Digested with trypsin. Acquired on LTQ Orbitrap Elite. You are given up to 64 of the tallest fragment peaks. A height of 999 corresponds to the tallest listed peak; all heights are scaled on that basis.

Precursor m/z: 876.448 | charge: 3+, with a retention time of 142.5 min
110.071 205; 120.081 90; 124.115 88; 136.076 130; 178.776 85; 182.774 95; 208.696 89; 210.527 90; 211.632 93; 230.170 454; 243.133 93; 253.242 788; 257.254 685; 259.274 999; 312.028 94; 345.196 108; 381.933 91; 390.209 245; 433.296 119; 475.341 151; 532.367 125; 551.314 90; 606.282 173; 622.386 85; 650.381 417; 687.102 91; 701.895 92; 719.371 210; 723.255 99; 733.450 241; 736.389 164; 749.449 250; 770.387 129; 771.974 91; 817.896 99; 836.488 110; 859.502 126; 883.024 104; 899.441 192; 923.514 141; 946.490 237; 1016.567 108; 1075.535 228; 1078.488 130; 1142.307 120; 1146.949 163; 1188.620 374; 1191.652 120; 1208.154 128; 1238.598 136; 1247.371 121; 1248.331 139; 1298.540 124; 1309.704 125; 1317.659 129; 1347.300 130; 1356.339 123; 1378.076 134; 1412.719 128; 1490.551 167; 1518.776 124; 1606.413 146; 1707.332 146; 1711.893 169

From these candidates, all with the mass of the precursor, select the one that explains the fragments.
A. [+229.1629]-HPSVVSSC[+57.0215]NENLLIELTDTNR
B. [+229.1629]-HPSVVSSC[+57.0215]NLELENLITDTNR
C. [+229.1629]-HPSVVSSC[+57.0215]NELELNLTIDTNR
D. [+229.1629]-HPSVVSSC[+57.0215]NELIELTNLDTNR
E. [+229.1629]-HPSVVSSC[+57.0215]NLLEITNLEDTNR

[+229.1629]-HPSVVSSC[+57.0215]NLELENLITDTNR, candidate B. How many b and y ions does each candidate match? 8 for A, 12 for B, 9 for C, 9 for D and 8 for E.

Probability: 0.99
Explained peaks: immonium H 110.071 | cleaved tag 230.170 | y_3 390.209 | b_3 551.314 | y_5 606.282 | a_4 622.386 | b_4 650.381 | y_6 719.371 | b_5 749.449 | b_6 836.488 | b_7 923.514 | y_8 946.490 | y_9 1075.535 | y_10 1188.620 | y_11 1317.659